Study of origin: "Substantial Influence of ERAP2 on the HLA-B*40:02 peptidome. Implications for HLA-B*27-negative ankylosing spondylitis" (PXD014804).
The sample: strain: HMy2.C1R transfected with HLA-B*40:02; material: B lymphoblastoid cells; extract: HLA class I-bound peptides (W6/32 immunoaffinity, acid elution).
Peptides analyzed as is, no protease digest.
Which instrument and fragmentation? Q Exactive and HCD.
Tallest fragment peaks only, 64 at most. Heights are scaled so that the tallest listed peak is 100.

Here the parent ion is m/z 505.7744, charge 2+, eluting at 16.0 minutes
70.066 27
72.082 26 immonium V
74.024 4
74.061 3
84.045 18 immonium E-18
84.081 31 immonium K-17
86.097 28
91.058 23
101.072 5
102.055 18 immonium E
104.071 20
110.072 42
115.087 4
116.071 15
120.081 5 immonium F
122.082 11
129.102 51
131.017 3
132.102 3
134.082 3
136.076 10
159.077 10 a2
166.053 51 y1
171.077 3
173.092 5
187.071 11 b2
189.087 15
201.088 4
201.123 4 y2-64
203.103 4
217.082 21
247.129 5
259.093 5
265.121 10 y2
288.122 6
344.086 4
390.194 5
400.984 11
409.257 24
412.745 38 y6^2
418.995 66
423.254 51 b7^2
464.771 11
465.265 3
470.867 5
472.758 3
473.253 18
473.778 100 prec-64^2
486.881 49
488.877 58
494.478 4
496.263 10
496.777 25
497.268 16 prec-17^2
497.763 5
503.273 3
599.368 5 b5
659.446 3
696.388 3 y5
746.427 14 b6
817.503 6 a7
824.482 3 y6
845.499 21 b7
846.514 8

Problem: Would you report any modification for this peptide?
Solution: Yes; oxidation on M8.

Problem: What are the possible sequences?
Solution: GEKRKFVM[Oxidation]
Estimated confidence: very likely, 95%

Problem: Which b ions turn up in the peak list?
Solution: b2, b5, b6 and b7.

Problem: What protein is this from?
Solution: Eukaryotic translation initiation factor 2 subunit 2 (EIF2S2, P20042), residues 197 to 204.